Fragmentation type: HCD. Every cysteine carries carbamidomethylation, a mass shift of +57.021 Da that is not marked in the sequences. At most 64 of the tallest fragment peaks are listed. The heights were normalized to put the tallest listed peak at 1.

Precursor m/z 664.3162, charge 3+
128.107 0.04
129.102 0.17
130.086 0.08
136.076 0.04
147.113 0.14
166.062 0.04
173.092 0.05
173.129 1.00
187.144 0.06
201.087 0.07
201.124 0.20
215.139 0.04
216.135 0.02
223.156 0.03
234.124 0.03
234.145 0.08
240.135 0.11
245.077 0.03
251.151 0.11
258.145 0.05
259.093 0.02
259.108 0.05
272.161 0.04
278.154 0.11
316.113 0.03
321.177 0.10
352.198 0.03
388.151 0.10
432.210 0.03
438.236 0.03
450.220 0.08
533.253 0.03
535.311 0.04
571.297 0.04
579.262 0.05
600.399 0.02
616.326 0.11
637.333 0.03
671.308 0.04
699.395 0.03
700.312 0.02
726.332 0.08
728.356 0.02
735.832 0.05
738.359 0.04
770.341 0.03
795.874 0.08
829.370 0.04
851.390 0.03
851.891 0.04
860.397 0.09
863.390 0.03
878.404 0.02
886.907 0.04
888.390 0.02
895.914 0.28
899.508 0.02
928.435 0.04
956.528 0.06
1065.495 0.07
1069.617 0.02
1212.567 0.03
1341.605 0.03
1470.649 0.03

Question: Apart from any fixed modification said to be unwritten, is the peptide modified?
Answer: No modifications to list.

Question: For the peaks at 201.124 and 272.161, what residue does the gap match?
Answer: Measured gap 71.037 versus residue mass 71.037: a match to alanine (A).

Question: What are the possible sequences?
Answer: SIAEDEDLRVHFEESSK
P(correct): 99%
Runners-up: none in contention

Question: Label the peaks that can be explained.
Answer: {"173.129": "a2", "895.914": "y15²⁺", "201.124": "b2", "129.102": "y1-H2O", "147.113": "y1", "616.326": "y10²⁺", "321.177": "y3", "860.397": "y14²⁺", "130.086": "y1-NH3", "234.145": "y2", "795.874": "y13²⁺", "450.220": "y4", "726.332": "y6", "201.087": "int. AE", "579.262": "y5", "173.092": "int. AE-CO", "738.359": "y12²⁺", "886.907": "y15-H2O²⁺", "272.161": "b3", "851.891": "y14-H2O²⁺+i", "863.390": "y7", "432.210": "y4-H2O", "245.077": "int. ED", "316.113": "int. AED", "851.390": "y14-H2O²⁺", "216.135": "y2-H2O", "259.093": "int. EE"}

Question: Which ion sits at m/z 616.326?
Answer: The annotation at m/z 616.326 is y10²⁺, which stands for the last 10 residues (LRVHFEESSK), charge 2+.

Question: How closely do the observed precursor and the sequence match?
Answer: m/z (calc) = 664.3166; error = -0.6 ppm.

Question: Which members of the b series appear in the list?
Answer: b2 and b3.